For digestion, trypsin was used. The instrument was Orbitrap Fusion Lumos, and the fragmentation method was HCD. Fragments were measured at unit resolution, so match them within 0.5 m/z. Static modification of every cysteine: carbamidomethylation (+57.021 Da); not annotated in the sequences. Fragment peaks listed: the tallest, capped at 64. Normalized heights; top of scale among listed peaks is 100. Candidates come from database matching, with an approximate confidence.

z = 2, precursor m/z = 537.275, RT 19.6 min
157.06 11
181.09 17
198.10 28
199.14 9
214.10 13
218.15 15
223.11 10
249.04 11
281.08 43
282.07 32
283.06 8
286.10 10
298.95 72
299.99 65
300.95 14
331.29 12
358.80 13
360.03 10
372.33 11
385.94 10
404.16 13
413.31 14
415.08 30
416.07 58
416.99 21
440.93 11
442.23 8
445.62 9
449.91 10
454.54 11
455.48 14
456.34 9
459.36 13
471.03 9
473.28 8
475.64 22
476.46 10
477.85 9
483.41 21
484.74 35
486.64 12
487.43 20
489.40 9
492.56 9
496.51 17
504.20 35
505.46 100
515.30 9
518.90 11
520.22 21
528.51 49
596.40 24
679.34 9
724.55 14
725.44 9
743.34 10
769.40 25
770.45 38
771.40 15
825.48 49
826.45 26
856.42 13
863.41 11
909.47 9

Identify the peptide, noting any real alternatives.
TM[Oxidation]TQHQLAK
Estimated probability: 99%
Close rivals: n/a

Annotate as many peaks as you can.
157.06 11 ?
181.09 17 ?
198.10 28 ?
199.14 9 ?
214.10 13 ?
218.15 15 y2+
223.11 10 ?
249.04 11 b2+
281.08 43 ?
282.07 32 ?
283.06 8 ?
286.10 10 ?
298.95 72 y5++
299.99 65 ?
300.95 14 ?
331.29 12 y3+
358.80 13 ?
360.03 10 ?
372.33 11 ?
385.94 10 ?
404.16 13 ?
413.31 14 y7++
415.08 30 ?
416.07 58 ?
416.99 21 ?
440.93 11 ?
442.23 8 ?
445.62 9 ?
449.91 10 ?
454.54 11 ?
455.48 14 ?
456.34 9 ?
459.36 13 y4+
471.03 9 ?
473.28 8 ?
475.64 22 ?
476.46 10 ?
477.85 9 ?
483.41 21 ?
484.74 35 ?
486.64 12 ?
487.43 20 ?
489.40 9 ?
492.56 9 ?
496.51 17 ?
504.20 35 ?
505.46 100 ?
515.30 9 ?
518.90 11 ?
520.22 21 ?
528.51 49 precursor-H2O++
596.40 24 y5+
679.34 9 ?
724.55 14 y6+
725.44 9 ?
743.34 10 b6+
769.40 25 ?
770.45 38 ?
771.40 15 ?
825.48 49 y7+
826.45 26 y7+ isotope
856.42 13 b7+
863.41 11 ?
909.47 9 b8-H2O+

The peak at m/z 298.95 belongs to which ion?
The m/z 298.95 peak is y5++, meaning the last 5 residues (HQLAK), charge 2+.